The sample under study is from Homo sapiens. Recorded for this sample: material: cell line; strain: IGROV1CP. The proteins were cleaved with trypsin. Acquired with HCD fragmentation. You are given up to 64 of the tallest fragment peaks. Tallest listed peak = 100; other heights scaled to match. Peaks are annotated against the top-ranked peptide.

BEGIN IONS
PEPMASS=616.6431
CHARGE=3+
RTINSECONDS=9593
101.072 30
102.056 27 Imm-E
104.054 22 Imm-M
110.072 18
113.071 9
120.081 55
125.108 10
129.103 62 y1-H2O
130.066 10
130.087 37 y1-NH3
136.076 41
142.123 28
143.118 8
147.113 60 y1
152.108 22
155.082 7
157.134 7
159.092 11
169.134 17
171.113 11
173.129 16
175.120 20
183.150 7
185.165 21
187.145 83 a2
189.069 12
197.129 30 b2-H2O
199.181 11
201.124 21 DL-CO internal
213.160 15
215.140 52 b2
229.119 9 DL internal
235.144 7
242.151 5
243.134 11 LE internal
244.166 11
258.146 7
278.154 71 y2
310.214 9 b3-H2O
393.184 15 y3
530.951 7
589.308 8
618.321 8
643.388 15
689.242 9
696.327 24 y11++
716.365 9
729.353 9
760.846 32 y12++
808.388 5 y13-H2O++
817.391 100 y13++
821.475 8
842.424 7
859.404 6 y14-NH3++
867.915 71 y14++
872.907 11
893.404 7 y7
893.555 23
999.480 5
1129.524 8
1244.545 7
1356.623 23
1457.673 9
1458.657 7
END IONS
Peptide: LTLENRDLEEELDMK, 0.99
Modifications: none
Calculated monoisotopic mass: 1846.8982 Da
Error: +5.0 ppm
Matched intensity: 56%
Protein: Unconventional myosin-Vc (MYO5C, Q9NQX4)
Location: 1313-1327
Protein's organism: Homo sapiens
Observed mass: 1846.907 Da
Order taken from the database: N5-L8, E9-L12